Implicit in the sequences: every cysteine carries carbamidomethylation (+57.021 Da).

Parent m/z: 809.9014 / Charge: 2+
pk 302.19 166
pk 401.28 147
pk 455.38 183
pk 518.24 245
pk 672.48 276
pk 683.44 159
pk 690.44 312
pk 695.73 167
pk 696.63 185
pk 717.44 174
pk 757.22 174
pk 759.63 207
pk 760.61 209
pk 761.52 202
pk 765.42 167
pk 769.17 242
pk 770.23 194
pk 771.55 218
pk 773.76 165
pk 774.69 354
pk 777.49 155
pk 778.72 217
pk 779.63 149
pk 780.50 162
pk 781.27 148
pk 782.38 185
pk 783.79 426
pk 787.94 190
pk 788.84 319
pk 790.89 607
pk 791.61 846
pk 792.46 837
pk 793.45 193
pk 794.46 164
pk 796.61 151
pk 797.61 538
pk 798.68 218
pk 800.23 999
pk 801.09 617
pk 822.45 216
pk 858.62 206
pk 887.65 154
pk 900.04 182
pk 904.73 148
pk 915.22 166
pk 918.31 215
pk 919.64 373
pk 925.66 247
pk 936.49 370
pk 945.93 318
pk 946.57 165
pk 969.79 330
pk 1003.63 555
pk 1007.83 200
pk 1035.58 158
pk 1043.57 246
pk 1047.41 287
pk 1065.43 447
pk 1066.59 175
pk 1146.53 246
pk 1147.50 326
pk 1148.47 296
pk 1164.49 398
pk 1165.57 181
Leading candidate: VELIVENSDNMEVK
Posterior probability: 90%
Mods: none
Calculated mass: 1617.7920 Da
Peak assignments:
b4	455.38
b6	683.44
y6-H2O	717.44
y13 2+	760.61
b7-NH3	780.50
b7	797.61
b7 iso1	798.68
y7	822.45
y8	936.49
y9	1065.43
y9 iso1	1066.59
y10-H2O	1146.53
y10	1164.49
y10 iso1	1165.57

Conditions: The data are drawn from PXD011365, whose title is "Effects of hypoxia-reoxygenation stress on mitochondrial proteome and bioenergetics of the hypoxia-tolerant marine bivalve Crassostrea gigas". Species of origin: Magallana gigas. The sample: material: gill mitochondria; extract: phosphoprotein-enriched mitochondrial proteins. Protease used: trypsin. Fragment tolerance: 0.5 m/z.